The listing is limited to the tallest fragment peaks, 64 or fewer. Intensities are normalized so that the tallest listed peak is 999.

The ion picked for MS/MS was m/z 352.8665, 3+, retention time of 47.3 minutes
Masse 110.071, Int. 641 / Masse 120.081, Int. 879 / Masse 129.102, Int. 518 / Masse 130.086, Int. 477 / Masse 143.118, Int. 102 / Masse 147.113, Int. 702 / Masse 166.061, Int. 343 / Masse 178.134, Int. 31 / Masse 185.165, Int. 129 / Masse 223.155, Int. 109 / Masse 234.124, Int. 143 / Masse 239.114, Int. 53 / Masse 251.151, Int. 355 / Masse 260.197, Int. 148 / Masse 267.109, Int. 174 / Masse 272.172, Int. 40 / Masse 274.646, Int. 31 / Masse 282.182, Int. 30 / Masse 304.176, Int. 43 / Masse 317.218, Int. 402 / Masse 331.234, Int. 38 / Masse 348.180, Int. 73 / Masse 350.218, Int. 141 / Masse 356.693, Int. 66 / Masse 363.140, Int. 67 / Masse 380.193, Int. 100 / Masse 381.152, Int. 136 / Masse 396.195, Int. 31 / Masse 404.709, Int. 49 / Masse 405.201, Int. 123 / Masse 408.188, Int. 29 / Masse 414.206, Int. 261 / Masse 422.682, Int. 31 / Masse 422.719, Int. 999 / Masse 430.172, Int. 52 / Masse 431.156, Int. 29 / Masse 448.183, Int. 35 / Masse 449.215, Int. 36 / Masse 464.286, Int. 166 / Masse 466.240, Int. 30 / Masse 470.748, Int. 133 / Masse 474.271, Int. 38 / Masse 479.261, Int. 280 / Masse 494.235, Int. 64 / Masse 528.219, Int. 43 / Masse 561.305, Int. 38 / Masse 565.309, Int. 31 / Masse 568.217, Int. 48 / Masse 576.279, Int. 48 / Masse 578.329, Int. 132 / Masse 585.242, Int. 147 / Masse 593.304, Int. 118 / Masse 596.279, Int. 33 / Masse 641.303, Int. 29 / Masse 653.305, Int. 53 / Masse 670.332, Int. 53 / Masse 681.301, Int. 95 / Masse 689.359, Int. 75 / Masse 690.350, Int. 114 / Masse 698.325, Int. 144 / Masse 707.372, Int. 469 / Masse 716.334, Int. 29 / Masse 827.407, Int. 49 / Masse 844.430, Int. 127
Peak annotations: y(1) = 147.113, y(2) = 260.197, y(3) = 317.218, y(4) = 464.286, y(5) = 578.329, y(6) = 707.372, y(7) = 844.430, y(7)^2+ = 422.719, b(3) = 350.218, b(4) = 479.261, b(5) = 593.304, y(1)-H2O = 129.102, y(1)-NH3 = 130.086, y(5)-NH3 = 561.305, y(6)-H2O = 689.359, y(6)-NH3 = 690.350, y(7)-NH3 = 827.407, y(7)-NH3^2+ = 414.206, y(8)-NH3^2+ = 470.748, b(5)-NH3 = 576.279, a(2) = 185.165, a(5) = 565.309, IH-CO internal = 223.155, HE-CO internal = 239.114, IH internal = 251.151, HE internal = 267.109, HEN-H2O internal = 363.140, IHE internal = 380.193, HEN internal = 381.152, ENFG internal = 448.183, IHEN internal = 494.235, HENF internal = 528.219, imm(H) = 110.071, imm(F) = 120.081
Peptide: VIHENFGLK
ID confidence: confident
PTMs: none; Elemental formula: C49H77N13O13; Monoisotopic mass: 1055.5764 Da; Error: +1.2 ppm; Matched intensity: 80%; Cleavages seen: 7 of 8; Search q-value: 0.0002; Precursor neutral mass: 1055.578 Da; Residues the ladder does not order: V1-I2

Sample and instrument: Cleavage enzyme: trypsin. Instrument: Orbitrap Exploris 480; fragmentation: HCD.